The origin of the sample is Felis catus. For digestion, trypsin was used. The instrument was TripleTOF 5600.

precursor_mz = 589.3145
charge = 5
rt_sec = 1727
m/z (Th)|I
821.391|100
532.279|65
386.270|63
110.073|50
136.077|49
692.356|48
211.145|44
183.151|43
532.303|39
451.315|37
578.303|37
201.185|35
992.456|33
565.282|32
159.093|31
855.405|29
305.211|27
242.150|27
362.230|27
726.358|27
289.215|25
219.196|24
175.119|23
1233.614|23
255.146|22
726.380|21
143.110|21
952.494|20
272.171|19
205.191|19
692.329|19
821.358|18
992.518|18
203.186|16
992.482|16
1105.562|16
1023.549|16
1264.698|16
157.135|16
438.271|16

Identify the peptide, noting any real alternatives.
(+304.21)-GTDNEVAALQPPLVQLHEGHPYPR
Probability correct: 99%

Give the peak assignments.
  821.391 b5
  532.279 y4
  110.073 imm. H
  136.077 imm. Y
  692.356 b4
  211.145 PL internal
  578.303 b3
  855.405 y7
  305.211 tag ion
  242.150 LQ internal
  362.230 b1
  726.358 y6
  175.119 y1
  1233.614 y10
  255.146 y2-NH3
  272.171 y2
  992.482 y8
  1105.562 y9
  438.271 PLVQ internal